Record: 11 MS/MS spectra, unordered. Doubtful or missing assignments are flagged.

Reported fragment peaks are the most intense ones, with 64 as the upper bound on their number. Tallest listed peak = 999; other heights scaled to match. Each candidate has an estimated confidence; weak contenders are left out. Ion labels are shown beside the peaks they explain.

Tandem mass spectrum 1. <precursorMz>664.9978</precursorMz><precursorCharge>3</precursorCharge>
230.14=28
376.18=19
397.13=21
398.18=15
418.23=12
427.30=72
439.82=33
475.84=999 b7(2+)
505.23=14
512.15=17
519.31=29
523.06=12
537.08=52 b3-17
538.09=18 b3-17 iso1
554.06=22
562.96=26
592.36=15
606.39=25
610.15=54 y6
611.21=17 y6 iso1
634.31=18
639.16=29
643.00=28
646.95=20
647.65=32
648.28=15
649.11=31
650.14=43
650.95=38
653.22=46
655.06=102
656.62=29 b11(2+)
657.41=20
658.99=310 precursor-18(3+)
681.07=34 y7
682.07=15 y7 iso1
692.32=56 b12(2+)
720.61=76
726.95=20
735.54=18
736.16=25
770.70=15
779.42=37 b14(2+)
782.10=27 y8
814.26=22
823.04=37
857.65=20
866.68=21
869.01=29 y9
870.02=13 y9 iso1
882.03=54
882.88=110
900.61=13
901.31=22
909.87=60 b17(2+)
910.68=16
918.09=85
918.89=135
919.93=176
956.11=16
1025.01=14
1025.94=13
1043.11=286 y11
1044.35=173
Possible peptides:
1) (tmt)-PARPPSDSSSTASSSSSR (confidence 99%)
PTMs: a TMT 6/10/11-plex tag on the N-terminus
Elemental formula: C76[13C]4H134N25[15N]O33
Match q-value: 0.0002
Neutral mass: 1991.972 Da
Residues the ladder does not order: P1-D7

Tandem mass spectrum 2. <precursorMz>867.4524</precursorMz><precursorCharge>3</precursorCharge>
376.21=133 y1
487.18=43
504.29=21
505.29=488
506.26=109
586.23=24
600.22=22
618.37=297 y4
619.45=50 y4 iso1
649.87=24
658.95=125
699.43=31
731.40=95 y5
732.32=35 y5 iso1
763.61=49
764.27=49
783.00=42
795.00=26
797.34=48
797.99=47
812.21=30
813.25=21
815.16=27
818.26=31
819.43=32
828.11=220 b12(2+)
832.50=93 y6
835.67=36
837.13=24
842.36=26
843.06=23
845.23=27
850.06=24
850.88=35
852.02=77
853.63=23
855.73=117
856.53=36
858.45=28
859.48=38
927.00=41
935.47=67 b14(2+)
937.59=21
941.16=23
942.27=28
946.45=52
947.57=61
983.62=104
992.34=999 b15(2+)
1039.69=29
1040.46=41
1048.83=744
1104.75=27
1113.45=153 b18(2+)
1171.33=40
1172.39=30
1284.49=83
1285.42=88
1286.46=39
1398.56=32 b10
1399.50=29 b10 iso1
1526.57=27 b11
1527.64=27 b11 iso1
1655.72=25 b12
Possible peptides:
1) (tmt)-LFSSHDYEAPQEITLGANK(tmt), carrying a sodium ion in place of a proton (+21.982 Da) at an undetermined site (confidence 40%)
2) none of these (confidence 60%)
Neutral mass: 2599.335 Da

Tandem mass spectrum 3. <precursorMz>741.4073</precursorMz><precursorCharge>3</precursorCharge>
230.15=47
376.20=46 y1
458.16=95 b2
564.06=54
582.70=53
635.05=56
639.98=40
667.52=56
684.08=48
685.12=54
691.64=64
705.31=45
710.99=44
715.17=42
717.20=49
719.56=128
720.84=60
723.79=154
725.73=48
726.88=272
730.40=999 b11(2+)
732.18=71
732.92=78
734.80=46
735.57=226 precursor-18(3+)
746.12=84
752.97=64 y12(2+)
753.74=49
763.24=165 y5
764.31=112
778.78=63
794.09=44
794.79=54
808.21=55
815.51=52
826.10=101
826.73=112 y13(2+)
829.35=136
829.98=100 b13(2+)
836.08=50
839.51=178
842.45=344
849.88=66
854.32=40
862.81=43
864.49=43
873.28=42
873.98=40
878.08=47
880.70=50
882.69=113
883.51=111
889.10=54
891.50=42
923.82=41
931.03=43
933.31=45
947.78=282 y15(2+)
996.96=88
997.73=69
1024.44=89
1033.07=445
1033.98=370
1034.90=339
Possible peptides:
1) (tmt)-VELFGLGITYDQASTK(tmt) and a sodium ion in place of a proton (+21.982 Da), position not fixed by the fragments (confidence 90%)
Neutral mass: 2221.200 Da

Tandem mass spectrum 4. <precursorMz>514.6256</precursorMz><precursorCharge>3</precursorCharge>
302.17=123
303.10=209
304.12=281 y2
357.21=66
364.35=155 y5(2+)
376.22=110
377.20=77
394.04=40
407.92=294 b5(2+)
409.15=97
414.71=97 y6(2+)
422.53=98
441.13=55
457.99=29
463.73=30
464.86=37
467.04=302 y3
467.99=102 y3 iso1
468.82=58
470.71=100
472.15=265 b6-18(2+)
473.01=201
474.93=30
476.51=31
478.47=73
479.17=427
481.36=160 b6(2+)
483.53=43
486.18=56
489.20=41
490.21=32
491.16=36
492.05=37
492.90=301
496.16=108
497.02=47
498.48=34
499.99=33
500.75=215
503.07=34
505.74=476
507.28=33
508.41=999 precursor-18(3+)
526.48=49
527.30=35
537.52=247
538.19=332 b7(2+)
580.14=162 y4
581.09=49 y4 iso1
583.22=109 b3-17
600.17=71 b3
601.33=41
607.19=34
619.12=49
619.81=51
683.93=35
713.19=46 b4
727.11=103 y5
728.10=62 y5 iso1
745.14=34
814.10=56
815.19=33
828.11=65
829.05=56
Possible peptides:
1) (tmt)-LQELTFLYER with an M+1 precursor (confidence 98%)
PTMs: a TMT 6/10/11-plex tag on the N-terminus
Elemental formula: C69[13C]4H114N15[15N]O20
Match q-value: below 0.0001
Neutral mass: 1540.855 Da (M+1 peak)
Residues the ladder does not order: L1-E3, E9-R10

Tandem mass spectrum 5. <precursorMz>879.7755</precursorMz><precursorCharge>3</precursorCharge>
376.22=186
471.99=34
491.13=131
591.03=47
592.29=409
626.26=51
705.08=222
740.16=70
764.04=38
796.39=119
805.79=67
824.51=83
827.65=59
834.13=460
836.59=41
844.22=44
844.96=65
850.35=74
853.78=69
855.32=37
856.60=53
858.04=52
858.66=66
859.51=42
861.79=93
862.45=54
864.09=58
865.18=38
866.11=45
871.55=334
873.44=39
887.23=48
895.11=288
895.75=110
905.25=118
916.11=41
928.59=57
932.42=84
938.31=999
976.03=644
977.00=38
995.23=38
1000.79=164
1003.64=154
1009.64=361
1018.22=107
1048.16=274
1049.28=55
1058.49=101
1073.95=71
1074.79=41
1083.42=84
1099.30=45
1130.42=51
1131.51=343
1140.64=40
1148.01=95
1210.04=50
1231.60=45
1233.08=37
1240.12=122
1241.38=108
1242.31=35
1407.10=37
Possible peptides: no reliable match
Neutral mass: 2636.305 Da

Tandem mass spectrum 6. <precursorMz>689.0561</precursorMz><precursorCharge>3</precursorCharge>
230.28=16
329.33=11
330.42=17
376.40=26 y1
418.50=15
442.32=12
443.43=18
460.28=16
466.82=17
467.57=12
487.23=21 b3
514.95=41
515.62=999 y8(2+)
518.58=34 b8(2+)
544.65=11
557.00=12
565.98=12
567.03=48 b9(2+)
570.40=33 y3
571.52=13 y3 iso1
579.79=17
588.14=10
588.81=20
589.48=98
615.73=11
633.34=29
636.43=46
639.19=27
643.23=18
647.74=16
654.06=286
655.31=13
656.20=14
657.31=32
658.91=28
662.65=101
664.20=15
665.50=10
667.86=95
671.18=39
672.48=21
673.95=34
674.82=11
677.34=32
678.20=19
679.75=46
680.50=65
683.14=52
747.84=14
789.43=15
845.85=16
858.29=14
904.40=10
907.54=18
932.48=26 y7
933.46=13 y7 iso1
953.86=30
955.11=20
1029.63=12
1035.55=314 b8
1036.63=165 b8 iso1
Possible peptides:
1) (tmt)-GAEPPPEQPPPPAPPK(tmt) with an M+1 precursor (confidence 90%)
PTMs: a TMT 6/10/11-plex tag on the N-terminus and a TMT 6/10/11-plex tag on K16
Elemental formula: C90[13C]8H152N20[15N]2O26
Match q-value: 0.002
Neutral mass: 2064.146 Da (M+1 peak)
Residues the ladder does not order: G1-E3, P4-Q8, P10-A13

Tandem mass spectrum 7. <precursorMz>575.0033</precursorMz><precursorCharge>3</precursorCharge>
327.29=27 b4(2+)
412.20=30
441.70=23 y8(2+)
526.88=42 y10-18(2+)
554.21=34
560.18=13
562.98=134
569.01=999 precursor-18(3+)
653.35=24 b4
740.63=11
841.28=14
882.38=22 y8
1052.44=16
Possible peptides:
1) (tmt)-VPQVSTPTLVEVS(-h2o)R (confidence 15%)
2) (tmt)-VPQVSTPT(-h2o)LVEVSR (confidence 15%)
3) (tmt)-VPQVSTPTLVE(-h2o)VSR (confidence 5%)
4) none of these (confidence 65%)
Neutral mass: 1721.988 Da

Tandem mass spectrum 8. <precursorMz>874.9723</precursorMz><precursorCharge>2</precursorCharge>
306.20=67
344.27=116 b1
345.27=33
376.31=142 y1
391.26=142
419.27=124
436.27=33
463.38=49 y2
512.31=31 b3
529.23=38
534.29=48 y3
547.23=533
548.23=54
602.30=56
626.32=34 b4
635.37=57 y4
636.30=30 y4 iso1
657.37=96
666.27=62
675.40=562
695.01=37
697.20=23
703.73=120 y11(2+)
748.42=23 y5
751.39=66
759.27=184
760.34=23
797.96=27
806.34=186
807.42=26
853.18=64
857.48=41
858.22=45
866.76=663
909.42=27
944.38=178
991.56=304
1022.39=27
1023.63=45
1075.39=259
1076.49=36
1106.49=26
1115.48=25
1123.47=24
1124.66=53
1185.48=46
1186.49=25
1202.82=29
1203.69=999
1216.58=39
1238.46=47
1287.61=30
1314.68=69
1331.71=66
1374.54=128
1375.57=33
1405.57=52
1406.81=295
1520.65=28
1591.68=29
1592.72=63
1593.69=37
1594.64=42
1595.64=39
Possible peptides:
1) (tmt)-NPANTNC(cam)LTASK(tmt) (confidence 95%)
PTMs: a TMT 6/10/11-plex tag on the N-terminus, carbamidomethylation on C7 and a TMT 6/10/11-plex tag on K12
Elemental formula: C67[13C]8H127N19[15N]2O24S
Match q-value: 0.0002
Neutral mass: 1747.930 Da
Residues the ladder does not order: P2-A3, T5-C7

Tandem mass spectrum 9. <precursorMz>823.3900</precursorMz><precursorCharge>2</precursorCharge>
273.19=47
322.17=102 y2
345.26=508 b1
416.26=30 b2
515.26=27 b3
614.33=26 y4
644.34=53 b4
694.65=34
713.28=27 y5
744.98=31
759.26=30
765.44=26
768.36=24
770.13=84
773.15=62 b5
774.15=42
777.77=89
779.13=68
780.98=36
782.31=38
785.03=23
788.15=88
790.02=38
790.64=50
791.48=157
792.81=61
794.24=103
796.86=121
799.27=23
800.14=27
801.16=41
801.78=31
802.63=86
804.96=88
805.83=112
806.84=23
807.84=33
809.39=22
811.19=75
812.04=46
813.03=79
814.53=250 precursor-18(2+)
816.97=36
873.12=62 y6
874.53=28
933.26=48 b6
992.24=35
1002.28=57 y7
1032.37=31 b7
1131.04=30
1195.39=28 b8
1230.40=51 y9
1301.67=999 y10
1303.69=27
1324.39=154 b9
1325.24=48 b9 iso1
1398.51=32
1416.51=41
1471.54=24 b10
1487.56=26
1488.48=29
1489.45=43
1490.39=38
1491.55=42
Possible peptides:
1) (tmt)-N(deam)AVEEC(cam)VYEFR (confidence 99%)
PTMs: a TMT 6/10/11-plex tag on the N-terminus, deamidation on N1 and carbamidomethylation on C6
Elemental formula: C69[13C]4H109N16[15N]O24S
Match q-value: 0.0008
Neutral mass: 1644.765 Da
Residues the ladder does not order: none

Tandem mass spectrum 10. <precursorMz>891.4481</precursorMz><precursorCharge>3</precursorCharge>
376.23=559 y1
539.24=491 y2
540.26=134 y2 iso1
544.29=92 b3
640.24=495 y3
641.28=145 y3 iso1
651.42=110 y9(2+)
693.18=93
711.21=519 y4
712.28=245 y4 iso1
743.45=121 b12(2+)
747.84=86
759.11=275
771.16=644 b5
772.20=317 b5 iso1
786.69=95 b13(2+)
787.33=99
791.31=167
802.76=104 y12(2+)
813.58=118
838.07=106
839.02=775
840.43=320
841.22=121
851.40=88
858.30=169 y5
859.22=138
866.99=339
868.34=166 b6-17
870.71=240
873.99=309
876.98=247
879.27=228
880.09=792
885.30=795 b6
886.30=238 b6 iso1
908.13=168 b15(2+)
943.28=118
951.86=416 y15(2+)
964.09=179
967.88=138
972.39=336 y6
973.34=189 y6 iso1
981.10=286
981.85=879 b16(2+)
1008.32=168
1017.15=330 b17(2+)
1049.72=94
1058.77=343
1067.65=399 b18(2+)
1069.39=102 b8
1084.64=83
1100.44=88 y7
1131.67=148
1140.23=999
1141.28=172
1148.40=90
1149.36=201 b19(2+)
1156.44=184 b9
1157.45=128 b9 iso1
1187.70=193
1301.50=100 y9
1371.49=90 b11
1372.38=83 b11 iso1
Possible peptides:
1) (tmt)-N(deam)AQNINPSSSQNSQNFATYK(tmt) (confidence 65%)
2) (tmt)-NAQN(deam)INPSSSQNSQNFATYK(tmt) (confidence 10%)
3) (tmt)-NAQ(deam)NINPSSSQNSQNFATYK(tmt) (confidence 10%)
4) (tmt)-NAQNIN(deam)PSSSQNSQNFATYK(tmt) (confidence 10%)
Neutral mass: 2671.322 Da

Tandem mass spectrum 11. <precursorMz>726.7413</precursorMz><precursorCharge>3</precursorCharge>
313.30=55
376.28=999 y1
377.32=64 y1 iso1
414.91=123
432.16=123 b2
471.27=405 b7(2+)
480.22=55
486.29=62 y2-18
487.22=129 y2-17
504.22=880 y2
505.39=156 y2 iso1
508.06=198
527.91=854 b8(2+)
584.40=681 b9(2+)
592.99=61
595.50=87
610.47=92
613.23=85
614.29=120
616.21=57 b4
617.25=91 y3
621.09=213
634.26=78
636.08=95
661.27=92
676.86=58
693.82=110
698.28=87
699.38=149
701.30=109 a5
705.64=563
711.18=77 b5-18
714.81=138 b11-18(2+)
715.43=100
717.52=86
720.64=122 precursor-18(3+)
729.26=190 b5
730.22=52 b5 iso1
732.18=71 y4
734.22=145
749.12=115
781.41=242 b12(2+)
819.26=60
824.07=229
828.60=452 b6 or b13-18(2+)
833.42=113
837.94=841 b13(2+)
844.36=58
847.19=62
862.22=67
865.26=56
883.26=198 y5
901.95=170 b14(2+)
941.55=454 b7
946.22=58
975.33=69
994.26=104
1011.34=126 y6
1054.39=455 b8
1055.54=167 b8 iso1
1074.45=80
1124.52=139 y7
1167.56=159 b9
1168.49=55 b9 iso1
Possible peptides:
1) (tmt)-SDPSIVLLLQC(triox)DIQK(tmt) (confidence 90%)
PTMs: a TMT 6/10/11-plex tag on the N-terminus, trioxidation on C11 and a TMT 6/10/11-plex tag on K15
Elemental formula: C89[13C]8H166N20[15N]2O31S
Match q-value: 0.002
Neutral mass: 2177.202 Da
Residues the ladder does not order: S1-D2, P3-S4, V6-L7

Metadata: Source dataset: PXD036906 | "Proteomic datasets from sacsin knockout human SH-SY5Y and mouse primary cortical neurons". The sample analysed here came from Mus musculus. Lysates acetone precipitated, reduced, alkylated, trypsin digested, TMT labelled and mixed, high pH reversed-phase fractionated into 24 concatenated fractions; nanoLC C18 on Orbitrap Fusion Lumos in SPS-MS3 mode. Digestion: trypsin. Fragmentation: CID. The fragment scans are low resolution (about ±0.5 m/z).